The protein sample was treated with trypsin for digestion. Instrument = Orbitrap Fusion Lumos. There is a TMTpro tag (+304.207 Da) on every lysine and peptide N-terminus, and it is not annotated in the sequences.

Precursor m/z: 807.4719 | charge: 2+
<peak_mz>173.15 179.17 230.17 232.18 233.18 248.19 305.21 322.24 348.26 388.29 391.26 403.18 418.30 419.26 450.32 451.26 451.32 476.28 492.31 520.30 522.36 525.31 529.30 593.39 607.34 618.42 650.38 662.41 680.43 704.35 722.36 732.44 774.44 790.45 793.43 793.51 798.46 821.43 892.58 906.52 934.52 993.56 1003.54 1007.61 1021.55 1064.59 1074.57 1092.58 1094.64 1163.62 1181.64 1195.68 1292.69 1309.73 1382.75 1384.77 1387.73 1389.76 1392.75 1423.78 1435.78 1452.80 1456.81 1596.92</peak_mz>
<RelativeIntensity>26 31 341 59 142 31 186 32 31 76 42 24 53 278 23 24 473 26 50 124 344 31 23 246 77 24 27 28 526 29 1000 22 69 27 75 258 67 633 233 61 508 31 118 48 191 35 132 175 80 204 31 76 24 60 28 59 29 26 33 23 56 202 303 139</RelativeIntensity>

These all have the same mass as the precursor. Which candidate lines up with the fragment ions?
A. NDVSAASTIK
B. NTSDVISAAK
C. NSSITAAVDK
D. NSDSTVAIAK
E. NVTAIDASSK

The answer is NTSDVISAAK, option B.

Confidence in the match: 0.99
Ions assigned: tag ion = 305.21 | a1 = 391.26 | int. TSDV = 403.18 | b1 = 419.26 | y1 = 451.32 | a2 = 492.31 | b2 = 520.30 | y2 = 522.36 | y3 = 593.39 | b3 = 607.34 | y4-H2O = 662.41 | y4 = 680.43 | b4-H2O = 704.35 | b4 = 722.36 | a5 = 793.43 | y5 = 793.51 | parent-H2O++ = 798.46 | b5 = 821.43 | y6 = 892.58 | a6 = 906.52 | b6 = 934.52 | a7 = 993.56 | b7-H2O = 1003.54 | y7 = 1007.61 | b7 = 1021.55 | a8 = 1064.59 | b8-H2O = 1074.57 | b8 = 1092.58 | y8 = 1094.64 | b9 = 1163.62 | y9 = 1195.68